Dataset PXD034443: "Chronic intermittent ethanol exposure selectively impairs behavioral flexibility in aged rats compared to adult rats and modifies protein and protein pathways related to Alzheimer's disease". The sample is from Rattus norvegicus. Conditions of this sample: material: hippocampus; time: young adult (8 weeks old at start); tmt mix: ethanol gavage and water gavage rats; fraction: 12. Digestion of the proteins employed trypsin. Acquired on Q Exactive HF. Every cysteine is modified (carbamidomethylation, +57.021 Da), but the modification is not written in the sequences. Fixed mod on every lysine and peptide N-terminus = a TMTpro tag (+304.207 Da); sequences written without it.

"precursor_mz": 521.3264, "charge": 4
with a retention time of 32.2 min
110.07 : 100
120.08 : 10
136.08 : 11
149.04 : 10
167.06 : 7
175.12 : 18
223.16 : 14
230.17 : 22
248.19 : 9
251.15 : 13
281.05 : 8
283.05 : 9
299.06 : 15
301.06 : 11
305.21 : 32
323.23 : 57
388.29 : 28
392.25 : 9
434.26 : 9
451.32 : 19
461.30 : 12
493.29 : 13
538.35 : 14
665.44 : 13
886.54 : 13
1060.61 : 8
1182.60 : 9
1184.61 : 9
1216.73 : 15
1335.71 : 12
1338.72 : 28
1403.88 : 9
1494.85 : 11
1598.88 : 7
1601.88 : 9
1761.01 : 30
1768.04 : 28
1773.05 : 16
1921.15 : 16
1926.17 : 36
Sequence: EKPSTQPVKR [highly likely]
Elemental formula: C74[13C]21H163N19[15N]6O25
Precursor error: -0.7 ppm
Protein match: Dystrophin (Dmd, P11530)
Protein positions: 2384-2393
Organism: Rattus norvegicus
Order not shown by the fragments: P3-K9
Ion assignments:
305.21: cleaved tag
175.12: y1
1216.73: y8
434.26: b1